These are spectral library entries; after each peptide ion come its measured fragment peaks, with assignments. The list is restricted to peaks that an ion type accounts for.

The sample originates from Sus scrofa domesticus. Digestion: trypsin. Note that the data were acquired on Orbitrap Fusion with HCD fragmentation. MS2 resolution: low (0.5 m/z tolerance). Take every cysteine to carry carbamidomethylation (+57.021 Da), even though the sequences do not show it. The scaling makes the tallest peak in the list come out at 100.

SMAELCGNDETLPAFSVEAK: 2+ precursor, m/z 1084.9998
201.15;9 <b2-H2O> / 218.26;8 <y2> / 219.13;14 <b2> / 290.17;12 <b3> / 329.32;10 <y3-H2O>
347.35;8 <y3> / 401.25;10 <b4-H2O> / 419.35;22 <b4> / 446.48;15 <y4> / 504.37;9 <a5>
515.46;11 <y5-H2O or b5-NH3> / 532.34;18 <b5> / 533.36;38 <y5> / 534.36;10 <y5 13C> / 680.61;26 <y6>
751.49;7 <y7> / 848.75;100 <y8> / 849.62;50 <y8 13C> / 961.88;17 <y9> / 962.86;7 <y9 13C>
1062.93;10 <y10> / 1306.85;12 <y12> / 1477.96;7 <y14>
Chance of being right: 99%

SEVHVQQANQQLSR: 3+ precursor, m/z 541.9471
175.03;41 <y1> / 189.09;49 <a2> / 217.08;41 <b2> / 245.17;20 <y2-NH3> / 262.15;67 <y2>
340.68;16 <b6++> / 373.26;11 <y6++> / 375.27;70 <y3> / 376.26;16 <y3 13C> / 404.94;26 <b7++>
425.26;25 <a4> / 453.19;61 <b4> / 454.15;17 <b4 13C> / 486.29;20 <y4-NH3> / 503.32;73 <y4>
504.37;25 <y4 13C> / 524.34;19 <a5> / 552.22;69 <b5> / 553.35;28 <b5 13C> / 631.46;57 <y5>
632.37;20 <y5 13C> / 680.42;79 <b6> / 681.41;17 <b6 13C> / 745.42;100 <y6> / 746.40;30 <y6 13C>
808.44;37 <b7> / 809.35;13 <b7 13C> / 816.56;31 <y7>
Chance of being right: 99%